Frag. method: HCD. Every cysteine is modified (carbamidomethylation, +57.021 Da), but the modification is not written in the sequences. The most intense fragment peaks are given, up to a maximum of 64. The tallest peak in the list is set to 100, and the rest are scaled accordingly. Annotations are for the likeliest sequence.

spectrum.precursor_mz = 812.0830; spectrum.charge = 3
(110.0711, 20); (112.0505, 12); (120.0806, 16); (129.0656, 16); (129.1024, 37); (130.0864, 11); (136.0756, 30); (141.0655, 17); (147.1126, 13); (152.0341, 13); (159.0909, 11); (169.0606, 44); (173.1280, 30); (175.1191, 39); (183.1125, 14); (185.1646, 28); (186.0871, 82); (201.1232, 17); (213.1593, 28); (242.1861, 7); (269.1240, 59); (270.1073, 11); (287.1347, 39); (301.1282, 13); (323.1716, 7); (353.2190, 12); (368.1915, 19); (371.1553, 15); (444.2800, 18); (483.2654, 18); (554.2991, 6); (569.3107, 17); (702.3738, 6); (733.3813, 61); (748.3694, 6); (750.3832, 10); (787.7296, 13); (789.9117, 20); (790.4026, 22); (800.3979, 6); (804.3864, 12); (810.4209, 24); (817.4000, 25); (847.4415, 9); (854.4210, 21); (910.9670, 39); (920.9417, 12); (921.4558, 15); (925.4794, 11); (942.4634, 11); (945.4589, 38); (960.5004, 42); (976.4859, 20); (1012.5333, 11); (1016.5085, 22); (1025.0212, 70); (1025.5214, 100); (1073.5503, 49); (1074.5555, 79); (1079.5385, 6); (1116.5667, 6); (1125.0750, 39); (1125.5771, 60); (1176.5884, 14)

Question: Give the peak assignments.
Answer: 175.1191 y1 | 733.3813 y5 | 945.4589 y7 | 1073.5503 y8 | 854.4210 y13 2+ | 910.9670 y14 2+ | 960.5004 y15 2+ | 1025.0212 y16 2+ | 1074.5555 y17 2+ | 1125.0750 y18 2+ | 750.3832 y18 3+ | 186.0871 b2 | 287.1347 b3 | 1012.5333 b9 | 1016.5085 y16-NH3 2+ | 1116.5667 y18-NH3 2+ | 169.0606 b2-NH3 | 269.1240 b3-H2O | 270.1073 b3-NH3 | 368.1915 b4-H2O | 173.1280 internal TV-CO | 183.1125 internal TV-H2O | 185.1646 internal VL-CO | 201.1232 internal TV | 213.1593 internal VL | 110.0711 immonium H | 159.0909 immonium W | 1025.5214 y16 2+ isotope | 1125.5771 y18 2+ isotope

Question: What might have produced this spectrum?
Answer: GQTVEVLERPHDKPDWCLVR (99%)